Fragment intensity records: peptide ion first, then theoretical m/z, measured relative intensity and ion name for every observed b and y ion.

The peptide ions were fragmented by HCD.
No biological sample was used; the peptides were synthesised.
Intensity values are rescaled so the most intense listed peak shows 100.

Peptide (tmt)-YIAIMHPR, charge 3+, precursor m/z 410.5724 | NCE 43
175.119/51 y1
205.119/5 y3 2+
272.172/58 y2
393.234/100 b1
409.231/13 y3
506.318/59 b2
540.271/16 y4
577.355/38 b3
653.355/2 y5
690.439/3 b4
724.392/1 y6

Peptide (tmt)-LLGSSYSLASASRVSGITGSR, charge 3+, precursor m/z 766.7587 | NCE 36
175.119/35 y1
319.172/4 y3
343.254/65 b1
420.220/4 y4
456.338/22 b2
513.360/9 b3
590.326/9 y6
600.392/9 b4
624.836/4 y13 2+
677.358/26 y7
681.378/4 y14 2+
687.424/26 b5
724.894/4 y15 2+
761.925/17 b13 2+
776.426/26 y8
806.426/9 y16 2+
811.459/9 b14 2+
849.942/9 y17 2+
850.487/22 b6
854.975/4 b15 2+
883.486/13 b16 2+
893.458/13 y18 2+
921.969/65 y19 2+
937.519/39 b7
940.028/17 b17 2+
978.511/100 y20 2+
990.552/13 b18 2+
1019.063/13 b19 2+
1019.559/13 y10
1050.603/13 b8
1062.578/30 b20 2+
1121.640/13 b9

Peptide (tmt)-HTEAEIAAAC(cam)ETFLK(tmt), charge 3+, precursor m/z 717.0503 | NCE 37
299.163/6 b3 2+
334.682/17 b4 2+
367.229/9 b1
376.276/93 y1
399.203/98 b5 2+
455.745/81 b6 2+
468.277/5 b2
489.360/78 y2
491.264/69 b7 2+
526.782/24 b8 2+
549.297/4 y7 2+
562.301/4 b9 2+
597.319/16 b3
636.428/47 y3
668.357/17 b4
737.476/46 y4
797.399/100 b5
866.518/22 y5
910.483/29 b6
981.520/32 b7
1026.549/19 y6
1052.557/26 b8
1097.586/10 y7
1123.594/19 b9
1168.623/4 y8
1239.661/2 y9

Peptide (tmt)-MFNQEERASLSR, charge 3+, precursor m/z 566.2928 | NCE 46
175.119/100 y1
262.151/19 y2
345.206/15 y6 2+
361.211/88 b1
375.235/13 y3
409.728/17 y7 2+
462.267/31 y4
508.279/58 b2
533.304/52 y5
582.787/6 b7 2+
622.322/47 b3
661.822/5 b9 2+
750.381/11 b4
879.423/14 b5
1008.466/4 b6

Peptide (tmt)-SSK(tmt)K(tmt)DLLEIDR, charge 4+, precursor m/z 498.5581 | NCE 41
175.119/100 y1
290.146/4 y2
317.202/5 b1
373.588/1 b4 3+
381.250/3 b3 2+
403.230/19 y3
404.234/6 b2
411.931/65 b5 3+
449.625/17 b6 3+
487.320/17 b7 3+
529.999/5 y9 3+
530.334/36 b8 3+
532.273/9 y4
559.010/3 y10 3+
568.029/4 b9 3+
606.371/26 b10 3+
617.392/8 b5 2+
645.357/8 y5
673.934/2 b6 2+
730.476/3 b7 2+
758.441/33 y6
794.997/7 b8 2+
873.468/6 y7

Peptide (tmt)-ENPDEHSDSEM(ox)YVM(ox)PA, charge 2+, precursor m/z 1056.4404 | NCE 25
187.108/7 y2
334.143/17 y3
359.213/2 b1
433.212/2 y4
473.256/2 b2
596.275/1 y5
685.335/7 b4
758.807/12 b11 2+
814.378/3 b5
840.338/29 b12 2+
889.872/49 b13 2+
951.437/4 b6
963.390/100 b14 2+
1011.917/2 b15 2+
1038.469/2 b7
1153.496/4 b8
1369.571/3 b10
1516.606/1 b11
1679.669/1 b12
1778.738/3 b13

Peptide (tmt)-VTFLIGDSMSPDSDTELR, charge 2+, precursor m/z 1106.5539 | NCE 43
175.119/64 y1
288.203/85 y2
329.239/85 b1
417.246/6 y3
430.286/95 b2
518.293/95 y4
577.355/100 b3
633.320/8 y5
690.439/64 b4
720.352/67 y6
803.523/19 b5
835.379/4 y7
860.544/7 b6
932.432/13 y8
975.571/21 b7
1062.603/14 b8
1150.505/4 y10
1237.536/28 y11
1409.585/14 y13

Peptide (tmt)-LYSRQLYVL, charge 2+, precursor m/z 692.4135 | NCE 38
132.102/5 y1
231.170/20 y2
343.254/31 b1
375.229/43 b4 2+
439.258/28 b5 2+
439.758/8 y7 2+
495.800/39 b6 2+
506.318/21 b2
507.318/3 y4
577.332/100 b7 2+
593.350/15 b3
626.866/47 b8 2+
635.376/9 y5
749.451/13 b4
791.477/4 y6
877.509/4 b5
878.509/11 y7
990.593/8 b6
1041.573/35 y8
1153.657/11 b7
1252.725/2 b8

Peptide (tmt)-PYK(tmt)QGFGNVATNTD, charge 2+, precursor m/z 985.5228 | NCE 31
235.092/6 y2
450.183/8 y4
490.286/6 b2
618.861/10 b7 2+
675.882/71 b8 2+
725.416/81 b9 2+
760.935/100 b10 2+
811.459/46 b11 2+
847.544/10 b3
868.480/45 b12 2+
919.004/21 b13 2+
1032.624/7 b5
1179.693/10 b6
1236.714/5 b7
1350.757/12 b8
1449.825/10 b9
1520.863/7 b10

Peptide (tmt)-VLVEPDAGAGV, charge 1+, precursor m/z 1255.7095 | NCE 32
329.239/40 b1
374.203/2 y5
442.323/62 b2
541.391/60 b3
586.283/20 y7
670.434/100 b4
715.326/2 y8
767.486/3 b5
882.513/25 b6
953.551/8 b7
1010.572/8 b8
1081.609/6 b9
1138.631/3 b10

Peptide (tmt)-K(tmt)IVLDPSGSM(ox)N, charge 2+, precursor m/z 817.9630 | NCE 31
280.096/6 y2
367.128/3 y3
424.150/2 y4
511.182/1 y5
514.349/100 b5 2+
562.876/2 b6 2+
587.428/4 b1
606.392/5 b7 2+
608.234/20 y6
634.903/5 b8 2+
678.419/10 b9 2+
700.512/3 b2
723.261/2 y7
751.936/4 b10 2+
799.581/5 b3
912.665/4 b4
1027.692/19 b5
1211.776/1 b7